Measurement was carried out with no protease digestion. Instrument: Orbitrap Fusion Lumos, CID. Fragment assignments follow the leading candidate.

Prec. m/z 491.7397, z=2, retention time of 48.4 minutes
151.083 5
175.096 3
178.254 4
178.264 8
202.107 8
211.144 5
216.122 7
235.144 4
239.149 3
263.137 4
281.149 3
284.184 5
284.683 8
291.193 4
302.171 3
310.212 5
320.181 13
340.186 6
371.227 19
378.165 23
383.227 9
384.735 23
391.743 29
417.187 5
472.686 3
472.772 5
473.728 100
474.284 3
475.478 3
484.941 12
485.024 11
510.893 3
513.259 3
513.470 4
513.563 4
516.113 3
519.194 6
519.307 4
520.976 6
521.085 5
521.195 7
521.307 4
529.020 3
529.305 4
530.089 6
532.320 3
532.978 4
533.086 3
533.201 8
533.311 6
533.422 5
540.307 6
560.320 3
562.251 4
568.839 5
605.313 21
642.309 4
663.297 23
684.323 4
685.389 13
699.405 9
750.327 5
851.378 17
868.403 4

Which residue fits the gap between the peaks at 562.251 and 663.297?
The distance between the peaks is 101.046, which fits the residue mass of threonine (T), 101.048.

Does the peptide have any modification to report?
None to report.

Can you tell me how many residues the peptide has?
It has 9 residues.

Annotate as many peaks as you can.
ion	m/z
y3 +STL	320.18
y6 +PST	605.31
b2 +VY	263.14
b3 +D	378.17
b5 +PS	562.25
b6 +T	663.30
b7 +S	750.33
b8 +T	851.38
y3-H2O	302.17
a2	235.14

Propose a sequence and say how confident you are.
VYDPSTSTL
Certainty: 99%
Runners-up: n/a